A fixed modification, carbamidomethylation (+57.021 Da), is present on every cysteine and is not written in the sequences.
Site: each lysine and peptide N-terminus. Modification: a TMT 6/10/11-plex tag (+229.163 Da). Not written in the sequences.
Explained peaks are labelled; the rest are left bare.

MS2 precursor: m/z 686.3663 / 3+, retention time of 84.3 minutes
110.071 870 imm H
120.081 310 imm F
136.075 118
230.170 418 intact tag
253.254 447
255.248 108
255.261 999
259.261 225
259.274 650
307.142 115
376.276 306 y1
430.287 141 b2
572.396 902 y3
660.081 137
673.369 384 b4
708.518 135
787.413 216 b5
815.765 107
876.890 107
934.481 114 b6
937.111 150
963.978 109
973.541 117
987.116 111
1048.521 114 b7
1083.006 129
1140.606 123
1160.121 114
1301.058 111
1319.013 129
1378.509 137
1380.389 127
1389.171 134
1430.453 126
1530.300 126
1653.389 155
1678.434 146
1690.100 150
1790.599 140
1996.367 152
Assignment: SLQDNFNNHADPVK
Posterior probability: 99%
Also possible: none close
Modified residues: only the fixed ones
Chemical formula: C84[13C]8H143N23[15N]2O28
Mass error: +1.3 ppm
Cleavages seen: 7 of 13
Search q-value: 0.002
Precursor neutral mass: 2056.077 Da
Stretches of unproven order: S1-L2, Q3-D4, N8-D11, P12-V13

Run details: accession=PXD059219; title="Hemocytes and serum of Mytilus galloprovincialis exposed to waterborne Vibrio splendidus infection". In terms of species, the sample is from Mytilus galloprovincialis. The digestion used trypsin. The measurements were made on LTQ Orbitrap Elite.